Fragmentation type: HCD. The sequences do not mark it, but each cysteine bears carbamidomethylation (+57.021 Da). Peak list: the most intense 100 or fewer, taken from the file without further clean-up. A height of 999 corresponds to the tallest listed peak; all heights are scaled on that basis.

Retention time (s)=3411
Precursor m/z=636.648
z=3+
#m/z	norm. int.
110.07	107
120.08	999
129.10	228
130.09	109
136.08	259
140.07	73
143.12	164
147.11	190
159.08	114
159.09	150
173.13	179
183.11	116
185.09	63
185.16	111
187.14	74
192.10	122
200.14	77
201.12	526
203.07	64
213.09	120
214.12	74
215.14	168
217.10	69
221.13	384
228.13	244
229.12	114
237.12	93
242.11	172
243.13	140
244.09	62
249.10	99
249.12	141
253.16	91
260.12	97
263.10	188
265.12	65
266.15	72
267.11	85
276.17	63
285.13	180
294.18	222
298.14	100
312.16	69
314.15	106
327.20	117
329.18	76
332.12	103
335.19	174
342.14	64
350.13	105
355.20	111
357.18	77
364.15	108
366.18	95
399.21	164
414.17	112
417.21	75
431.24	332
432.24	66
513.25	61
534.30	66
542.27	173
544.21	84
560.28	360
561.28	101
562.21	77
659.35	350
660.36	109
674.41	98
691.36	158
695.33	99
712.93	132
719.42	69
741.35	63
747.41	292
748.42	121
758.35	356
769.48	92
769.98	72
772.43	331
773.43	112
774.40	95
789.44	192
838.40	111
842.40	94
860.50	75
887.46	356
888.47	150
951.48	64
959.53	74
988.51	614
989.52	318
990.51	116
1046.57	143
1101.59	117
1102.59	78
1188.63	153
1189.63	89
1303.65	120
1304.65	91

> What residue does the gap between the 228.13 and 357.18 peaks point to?
The difference is 129.05, which corresponds to glutamate (E), residue mass 129.04.

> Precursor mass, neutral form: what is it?
1906.922 Da, found by subtracting 1.00728 from the m/z and multiplying the difference by 3.

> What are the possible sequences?
GGLETFDSLTDLVEHFK
Conf.: firm, 99%

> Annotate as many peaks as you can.
  110.07 imm. H
  120.08 imm. F
  129.10 y1-H2O
  130.09 y1-NH3
  147.11 y1
  200.14 a3
  228.13 b3
  276.17 y2-H2O
  294.18 y2
  329.18 a4
  332.12 internal FDS-H2O
  350.13 internal FDS
  357.18 b4
  364.15 internal TFD
  366.18 internal VEH
  414.17 internal EHF
  431.24 y3
  432.24 y3 M+1
  513.25 internal VEHF
  542.27 y4-H2O
  560.28 y4
  561.28 y4 M+1
  659.35 y5
  772.43 y6
  773.43 y6 M+1
  887.46 y7
  888.47 y7 M+1
  988.51 y8
  989.52 y8 M+1
  1101.59 y9
  1102.59 y9 M+1
  1188.63 y10
  1189.63 y10 M+1
  1303.65 y11
  1304.65 y11 M+1

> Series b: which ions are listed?
b3 and b4.

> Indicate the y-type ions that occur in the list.
y1, y2, y3, y4, y5, y6, y7, y8, y9, y10 and y11.

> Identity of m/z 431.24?
What appears at m/z 431.24 is y3, namely the last 3 residues (HFK), charge 1+.